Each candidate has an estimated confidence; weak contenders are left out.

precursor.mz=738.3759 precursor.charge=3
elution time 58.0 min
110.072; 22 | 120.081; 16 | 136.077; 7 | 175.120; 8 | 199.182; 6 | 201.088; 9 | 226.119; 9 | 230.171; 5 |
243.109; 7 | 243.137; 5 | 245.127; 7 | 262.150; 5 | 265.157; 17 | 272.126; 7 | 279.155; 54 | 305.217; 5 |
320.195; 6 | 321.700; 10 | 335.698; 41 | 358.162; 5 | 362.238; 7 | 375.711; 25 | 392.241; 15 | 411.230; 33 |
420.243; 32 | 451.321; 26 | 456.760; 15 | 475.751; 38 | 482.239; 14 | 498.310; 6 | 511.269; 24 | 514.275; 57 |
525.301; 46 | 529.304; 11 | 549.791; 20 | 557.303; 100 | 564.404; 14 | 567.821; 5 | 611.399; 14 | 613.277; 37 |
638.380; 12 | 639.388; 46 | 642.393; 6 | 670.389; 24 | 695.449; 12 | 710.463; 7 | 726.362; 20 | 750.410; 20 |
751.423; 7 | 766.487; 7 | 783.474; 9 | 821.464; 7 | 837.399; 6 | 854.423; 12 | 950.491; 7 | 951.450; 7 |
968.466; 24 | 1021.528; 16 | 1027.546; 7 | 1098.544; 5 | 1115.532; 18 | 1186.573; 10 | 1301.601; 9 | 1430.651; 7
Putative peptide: [+304.2071]-DHLLEDAFNQIMGYSR - 0.99
Modifications: a TMTpro tag on the N-terminus
Elemental formula: C91[13C]7H150N24[15N]2O30S
Mass error: +6.8 ppm
Order not fixed by the main ion series: G13-Y14
Matched peaks:
imm. H	110.07
imm. F	120.08
imm. Y	136.08
y1	175.12
internal NQ	243.11
internal LE	243.14
y2-17	245.13
y2	262.15
b2(2+)	279.16
tag ion	305.22
b3(2+)	335.70
internal LED	358.16
b4(2+)	392.24
b1	420.24
b5(2+)	456.76
y4	482.24
b6(2+)	514.28
a2	529.30
b7(2+)	549.79
b2	557.30
y5	613.28
a3	642.39
b3	670.39
y6	726.36
b4	783.47
y7-17	837.40
y7	854.42
y8-17	951.45
y8	968.47
b6	1027.55
y9	1115.53
y10	1186.57
y11	1301.60
y12	1430.65

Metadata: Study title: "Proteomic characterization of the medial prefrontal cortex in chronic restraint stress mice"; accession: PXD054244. Biological source: Mus musculus. Sample conditions: material: medial prefrontal cortex. The proteins underwent trypsin digestion. Data acquired on Orbitrap Fusion Lumos.